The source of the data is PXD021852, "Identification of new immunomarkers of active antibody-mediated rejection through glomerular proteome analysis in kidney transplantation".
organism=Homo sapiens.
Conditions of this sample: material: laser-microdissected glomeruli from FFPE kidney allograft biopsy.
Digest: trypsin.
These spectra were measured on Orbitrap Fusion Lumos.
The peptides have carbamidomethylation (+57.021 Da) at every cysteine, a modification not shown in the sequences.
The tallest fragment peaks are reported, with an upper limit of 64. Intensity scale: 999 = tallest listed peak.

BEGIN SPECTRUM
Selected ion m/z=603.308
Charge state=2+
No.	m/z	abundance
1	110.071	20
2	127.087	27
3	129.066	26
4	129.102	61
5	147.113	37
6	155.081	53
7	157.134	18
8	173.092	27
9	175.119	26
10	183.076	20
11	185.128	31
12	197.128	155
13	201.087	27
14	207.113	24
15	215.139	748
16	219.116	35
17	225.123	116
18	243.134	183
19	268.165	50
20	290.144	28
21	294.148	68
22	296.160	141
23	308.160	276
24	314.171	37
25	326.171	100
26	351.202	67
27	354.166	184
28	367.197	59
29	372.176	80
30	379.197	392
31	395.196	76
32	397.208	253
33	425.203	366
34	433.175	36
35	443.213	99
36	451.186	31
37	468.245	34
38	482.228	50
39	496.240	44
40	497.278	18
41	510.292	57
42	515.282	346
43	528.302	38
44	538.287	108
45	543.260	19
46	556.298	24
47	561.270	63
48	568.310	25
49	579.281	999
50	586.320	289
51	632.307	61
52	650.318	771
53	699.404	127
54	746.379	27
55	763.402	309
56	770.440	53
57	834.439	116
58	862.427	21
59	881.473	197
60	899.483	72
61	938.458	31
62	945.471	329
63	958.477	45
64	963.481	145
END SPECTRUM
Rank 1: EIT[Formyl]ALAPSTM[Oxidation]K
Confidence in the match: probable
PTMs: formylation on T3 and oxidation on M10
Chemical formula: C51H88N12O19S
Explained intensity: 75%
Bond coverage: 9 of 10
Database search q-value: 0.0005
Measured neutral mass: 1204.601 Da
Order taken from the database: E1-I2
Ions assigned: 129.102: y1-H2O, 147.113: y1, 157.134: AL-CO internal, 173.092: T[Formyl]A-CO internal, 183.076: T[Formyl]A-H2O internal, 185.128: AL internal, 201.087: T[Formyl]A internal, 215.139: a2, 225.123: b2-H2O, 243.134: b2, 290.144: y5^2+, 294.148: y2, 296.160: IT[Formyl]A-H2O internal, 314.171: IT[Formyl]A internal, 354.166: b3-H2O, 372.176: b3, 395.196: y3, 425.203: b4-H2O, 433.175: PSTM[Oxidation] internal, 443.213: b4, 482.228: y4, 515.282: y5-CH4SO, 528.302: a5, 538.287: b5-H2O, 556.298: b5, 561.270: y5-H2O, 579.281: y5, 586.320: y6-CH4SO, 632.307: y6-H2O, 650.318: y6, 699.404: y7-CH4SO, 746.379: y7-NH3, 763.402: y7, 770.440: y8-CH4SO, 834.439: y8, 899.483: y9-CH4SO, 945.471: y9-H2O, 963.481: y9